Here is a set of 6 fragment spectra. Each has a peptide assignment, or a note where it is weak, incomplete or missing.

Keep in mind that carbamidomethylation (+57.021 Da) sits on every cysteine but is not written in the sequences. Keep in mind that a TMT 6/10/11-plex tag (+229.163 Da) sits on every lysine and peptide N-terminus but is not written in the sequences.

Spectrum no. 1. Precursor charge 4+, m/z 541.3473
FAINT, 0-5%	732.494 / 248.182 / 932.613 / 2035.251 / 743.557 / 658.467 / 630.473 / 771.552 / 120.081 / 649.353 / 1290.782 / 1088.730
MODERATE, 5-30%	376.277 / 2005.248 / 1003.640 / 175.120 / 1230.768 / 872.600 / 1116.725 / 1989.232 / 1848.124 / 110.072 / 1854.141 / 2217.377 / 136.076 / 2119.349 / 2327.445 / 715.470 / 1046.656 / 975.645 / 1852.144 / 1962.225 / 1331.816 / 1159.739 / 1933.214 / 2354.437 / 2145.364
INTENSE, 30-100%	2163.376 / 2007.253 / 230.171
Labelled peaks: {"y1 +R": 175.120, "y4 +SKI": 732.494, "y6 +TV": 932.613, "y7 +N": 1046.656, "y8 +L": 1159.739, "y9 +M": 1290.782, "b2 +AK": 658.467, "b3 +L": 771.552, "b4 +T": 872.600, "b5 +M": 1003.640, "b6 +L": 1116.725, "b7 +N": 1230.768, "b8 +T": 1331.816, "y4-NH3": 715.470, "a2": 630.473, "a3": 743.557, "a5": 975.645, "a6": 1088.730, "cleaved tag": 230.171}
Call: AKLTMLNTVSKIR
ID confidence: secure
Runners-up: n/a
Elemental formula: C88[13C]12H179N22[15N]3O24S
Explained intensity: 36%
From protein: Endophilin-A2 (SH3GL1, Q99961)
Protein's organism: Homo sapiens
Neutral mass: 2161.360 Da

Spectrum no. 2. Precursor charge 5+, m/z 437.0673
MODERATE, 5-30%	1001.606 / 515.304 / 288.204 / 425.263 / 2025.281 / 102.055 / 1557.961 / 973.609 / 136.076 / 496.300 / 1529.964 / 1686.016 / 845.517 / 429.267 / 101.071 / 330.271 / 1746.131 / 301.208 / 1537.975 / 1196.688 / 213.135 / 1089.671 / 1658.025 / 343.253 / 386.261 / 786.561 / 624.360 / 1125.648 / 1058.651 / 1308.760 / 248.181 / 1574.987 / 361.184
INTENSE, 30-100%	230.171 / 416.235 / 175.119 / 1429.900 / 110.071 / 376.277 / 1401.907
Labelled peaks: {"y1 +R": 175.119, "y2 +L": 288.204, "y3 +H": 425.263, "y3^2": 213.135, "y4 +A": 496.300, "y5 +Q": 624.360, "y9": 1537.975, "b1 +A": 301.208, "b2 +D": 416.235, "b3 +V": 515.304, "b5 +EK": 1001.606, "b7 +AK": 1429.900, "b8 +Q": 1557.961, "b9 +Q": 1686.016, "a5": 973.609, "a7": 1401.907, "a8": 1529.964, "a9": 1658.025, "KAK internal": 786.561, "Q immonium": 101.071, "E immonium": 102.055, "H immonium": 110.071, "cleaved tag": 230.171}
Call: ADVEKAKQQAHLR
ID confidence: secure
Runners-up: n/a
Elemental formula: C87[13C]12H168N25[15N]3O26
Explained intensity: 76%
From protein: Cdc42-interacting protein 4 (TRIP10, Q15642)
Protein's organism: Homo sapiens
Neutral mass: 2180.300 Da

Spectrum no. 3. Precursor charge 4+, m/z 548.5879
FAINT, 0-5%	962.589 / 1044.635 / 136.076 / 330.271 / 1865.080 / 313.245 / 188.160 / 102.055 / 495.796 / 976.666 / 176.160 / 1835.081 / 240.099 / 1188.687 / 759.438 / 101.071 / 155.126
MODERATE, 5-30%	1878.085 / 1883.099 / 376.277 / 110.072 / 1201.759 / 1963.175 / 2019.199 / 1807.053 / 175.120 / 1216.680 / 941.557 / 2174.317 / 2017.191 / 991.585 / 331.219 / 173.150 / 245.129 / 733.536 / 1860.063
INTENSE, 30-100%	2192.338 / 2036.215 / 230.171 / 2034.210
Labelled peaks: {"y1 +K": 376.277, "y2 +K": 733.536, "y6": 1201.759, "b1 +T": 331.219, "b5^2": 495.796, "b7 +PE": 1216.680, "a7": 1188.687, "E immonium": 102.055, "cleaved tag": 230.171}
Call: TMGKNPEIEKK
ID confidence: probable
Runners-up: n/a
Elemental formula: C86[13C]16H175N19[15N]4O26S
Explained intensity: 23%
From protein: Protein N-lysine methyltransferase METTL21D (VCPKMT, Q9H867)
Protein's organism: Homo sapiens
Neutral mass: 2190.322 Da

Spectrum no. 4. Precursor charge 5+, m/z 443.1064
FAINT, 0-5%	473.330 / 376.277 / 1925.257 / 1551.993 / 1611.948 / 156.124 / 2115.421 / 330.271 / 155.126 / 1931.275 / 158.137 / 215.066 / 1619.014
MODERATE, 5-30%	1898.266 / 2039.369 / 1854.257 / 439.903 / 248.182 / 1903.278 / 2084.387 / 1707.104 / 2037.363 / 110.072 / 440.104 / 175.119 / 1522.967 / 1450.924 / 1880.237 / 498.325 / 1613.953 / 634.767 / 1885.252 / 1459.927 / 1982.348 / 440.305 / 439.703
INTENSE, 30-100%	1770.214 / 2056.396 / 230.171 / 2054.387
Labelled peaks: {"y1 +K": 376.277, "y2 +P": 473.330, "parent-NH3^5": 439.703, "cleaved tag": 230.171}
Call: SKPKKPRPK
ID confidence: favoured
Runners-up: PKSKPKKPR (outside chance)
Neutral mass: 2210.496 Da

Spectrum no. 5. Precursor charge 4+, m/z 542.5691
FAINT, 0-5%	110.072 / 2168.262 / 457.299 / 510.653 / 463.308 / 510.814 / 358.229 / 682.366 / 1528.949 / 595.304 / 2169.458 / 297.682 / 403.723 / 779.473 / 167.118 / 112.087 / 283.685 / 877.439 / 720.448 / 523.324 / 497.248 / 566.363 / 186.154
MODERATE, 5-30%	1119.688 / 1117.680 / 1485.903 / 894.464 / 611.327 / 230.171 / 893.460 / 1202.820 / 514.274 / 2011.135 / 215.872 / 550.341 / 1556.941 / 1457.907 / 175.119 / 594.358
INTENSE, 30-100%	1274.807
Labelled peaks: {"y1 +R": 175.119, "y4 +PQN": 514.274, "y5 +P": 611.327, "y6 +A": 682.366, "y8 +PN": 893.460, "b5": 1274.807, "b7 +PN": 1485.903, "b8 +A": 1556.941, "y4-NH3": 497.248, "a7": 1457.907, "a8": 1528.949, "R-NH3 immonium": 112.087, "cleaved tag": 230.171}
Call: SKKQDPNAPPQNR
ID confidence: probable
Runners-up: n/a
Elemental formula: C85[13C]12H162N25[15N]3O27
Explained intensity: 59%
From protein: Transcription initiation factor TFIID subunit 5 (TAF5, Q15542)
Protein's organism: Homo sapiens
Neutral mass: 2166.247 Da

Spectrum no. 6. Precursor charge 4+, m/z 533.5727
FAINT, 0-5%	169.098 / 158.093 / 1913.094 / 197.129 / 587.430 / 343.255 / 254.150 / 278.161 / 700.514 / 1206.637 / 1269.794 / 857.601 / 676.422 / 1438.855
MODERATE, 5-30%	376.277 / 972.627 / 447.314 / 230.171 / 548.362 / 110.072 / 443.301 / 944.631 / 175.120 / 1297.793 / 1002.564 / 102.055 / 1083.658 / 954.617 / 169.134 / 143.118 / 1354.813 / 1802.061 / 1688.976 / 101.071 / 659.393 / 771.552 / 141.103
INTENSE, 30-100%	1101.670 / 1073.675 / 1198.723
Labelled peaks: {"y1 +K": 376.277, "y2 +A": 447.314, "y3 +T": 548.362, "y4 +Q": 676.422, "b1 +K": 587.430, "b2 +L": 700.514, "b3 +A": 771.552, "b4^2 +N": 443.301, "b5 +S": 972.627, "b6 +E": 1101.670, "b7 +P": 1198.723, "b8 +V": 1297.793, "b9 +G": 1354.813, "y4-NH3": 659.393, "b5-H2O": 954.617, "b6-H2O": 1083.658, "a5": 944.631, "a6": 1073.675, "a8": 1269.794, "PV-CO internal": 169.134, "PV internal": 197.129, "PVG internal": 254.150, "Q immonium": 101.071, "E immonium": 102.055, "cleaved tag": 230.171}
Call: KLANSEPVGTQTAK
ID confidence: secure
Runners-up: n/a
Elemental formula: C85[13C]12H166N21[15N]3O28
Explained intensity: 82%
From protein: Microtubule-actin cross-linking factor 1, isoforms 6/7 (MACF1, O94854)
Protein's organism: Homo sapiens
Neutral mass: 2130.262 Da

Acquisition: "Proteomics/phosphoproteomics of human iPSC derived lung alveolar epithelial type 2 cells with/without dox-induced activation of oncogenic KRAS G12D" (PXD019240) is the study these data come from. Origin (species): Homo sapiens. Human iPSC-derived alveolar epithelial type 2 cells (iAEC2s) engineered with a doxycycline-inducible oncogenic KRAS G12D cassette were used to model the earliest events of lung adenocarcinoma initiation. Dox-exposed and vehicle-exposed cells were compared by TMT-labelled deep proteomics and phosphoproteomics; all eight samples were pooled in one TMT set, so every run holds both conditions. The sample was digested using trypsin. Run on Q Exactive HF-X. Where isotope peaks gave a fragment's charge, it was converted to its singly charged m/z.